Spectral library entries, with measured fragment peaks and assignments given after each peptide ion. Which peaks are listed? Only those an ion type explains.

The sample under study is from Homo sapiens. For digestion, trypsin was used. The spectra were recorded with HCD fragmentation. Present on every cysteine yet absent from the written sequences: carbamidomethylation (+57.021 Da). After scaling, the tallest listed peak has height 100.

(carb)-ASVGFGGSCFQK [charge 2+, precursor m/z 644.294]
101.072 14 imm(Q)
115.051 30 b1
120.081 66 imm(F)
129.102 100 y1-H2O
130.087 25 y1-NH3
133.043 7 imm(C(cam))
147.113 33 y1
157.097 6 VG internal
159.113 24 SV-CO internal
174.087 12 a2
177.102 17 GF-CO internal
184.071 29 b2-H2O
187.108 8 SV internal
202.082 59 b2
205.097 8 GF internal
226.118 3 SVG-H2O internal
244.130 13 SVG internal
248.070 5 SC internal
257.161 10 y2-H2O
258.144 22 y2-NH3
273.155 16 a3
275.171 14 y2
280.112 3 CF-CO internal
283.140 50 b3-H2O
301.151 26 b3
305.093 3 GSC internal
308.107 3 CF internal
340.159 7 b4-H2O
358.172 33 b4
422.240 15 y3
582.273 10 y4
669.300 6 y5
726.325 16 y6
766.319 6 y7-NH3
783.344 48 y7
930.412 14 y8
987.433 43 y9
How sure: 99%

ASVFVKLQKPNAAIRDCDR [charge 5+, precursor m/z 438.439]
101.071 4 imm(Q)
120.081 100 imm(F)
131.082 21 a2
141.066 3 b2-H2O
159.077 18 b2
175.119 26 y1
240.134 9 b3-H2O
334.176 3 SVF internal
396.525 9 y10 3+
450.179 7 y3
488.324 7 FVKL internal
488.736 6 y8 2+
498.341 4 KLQK internal
504.280 5 b5
519.604 20 y13 3+
545.758 9 y9 2+
562.303 58 y14 3+
594.283 55 y10 2+
595.325 29 y15 3+
644.348 55 y16 3+
658.331 22 y11 2+
713.849 5 y12-NH3 2+
722.361 24 y12 2+
778.903 30 y13 2+
842.951 10 y14 2+
How sure: 99%

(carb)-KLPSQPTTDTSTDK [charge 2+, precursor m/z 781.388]
147.113 4 y1
172.108 7 b1
185.092 2 PS internal
211.146 2 LP internal
216.098 2 SQ internal
226.116 3 QP internal
257.197 9 a2
262.139 4 y2
267.181 20 b2-H2O
268.164 8 b2-NH3
285.191 20 b2
295.139 9 PSQ-H2O internal
313.150 13 PSQ internal
363.187 2 y3
450.220 3 y4
469.277 3 b4
538.248 3 y10-H2O 2+
551.268 14 y5
580.303 4 b5-NH3
630.784 3 y12-NH3 2+
639.295 40 y12 2+
695.837 26 y13 2+
767.347 4 y7
772.875 49 precursor-NH3 2+
773.375 52 precursor-NH3 2+ iso1
947.432 8 y9-H2O
965.442 78 y9
994.482 3 b9-NH3
1076.471 7 y10-NH3
1093.500 4 y10
1180.530 12 y11
1259.575 7 y12-H2O
1260.575 8 y12-H2O iso1
1277.585 100 y12
1390.667 4 y13
How sure: 99%